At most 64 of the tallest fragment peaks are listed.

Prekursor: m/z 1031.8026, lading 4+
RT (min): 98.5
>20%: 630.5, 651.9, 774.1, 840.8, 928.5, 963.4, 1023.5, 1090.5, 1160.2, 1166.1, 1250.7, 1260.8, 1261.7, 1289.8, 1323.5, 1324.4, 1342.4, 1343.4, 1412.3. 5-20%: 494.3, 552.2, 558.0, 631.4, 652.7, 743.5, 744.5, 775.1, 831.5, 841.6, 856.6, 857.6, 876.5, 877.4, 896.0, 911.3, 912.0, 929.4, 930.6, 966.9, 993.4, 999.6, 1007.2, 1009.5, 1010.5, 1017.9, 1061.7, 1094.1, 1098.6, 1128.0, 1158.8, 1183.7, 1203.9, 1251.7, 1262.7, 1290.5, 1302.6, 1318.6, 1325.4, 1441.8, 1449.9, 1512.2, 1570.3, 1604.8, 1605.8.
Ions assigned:
y5: 831.5
y6++ +R: 494.3
y9 +AED: 1302.6
y9++: 651.9
y11++ +ED: 774.1
y17++: 1260.8
y18++ +Y: 1342.4
y19+++ +V: 928.5
y22+++ +GID: 1023.5
y24+++ +SN: 1090.5
y29+++: 1261.7
b4: 630.5
b5 +L: 743.5
b6 +L: 856.6
b12: 1441.8
b13 +Y: 1604.8
b16++ +PQK(tmt): 1094.1
b17++ +E: 1158.8
b19++ +FD: 1289.8
b23++: 1512.2
b29+++: 1250.7
Candidate: (tmt)-ITADLLSNGIDVYPQK(tmt)EFDEDAEDRLVNEK(tmt)
Estimated probability: 0.99
Molecular formula: C173[13C]12H294N41[15N]3O61
Monoisotopic mass: 4123.1570 Da
Error: +5.9 ppm
Bond coverage: 16 of 29
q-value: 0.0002
Protein: Septin-9 (Septin9, Q80UG5)
Residues: 459-488
Protein's organism: Mus musculus
Precursor neutral mass: 4123.181 Da

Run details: Sampled organism(s): Mus musculus. Digested with trypsin. Mass spectrometer: LTQ Orbitrap Velos. Fragmentation method: CID. Fragment tolerance: 0.5 m/z.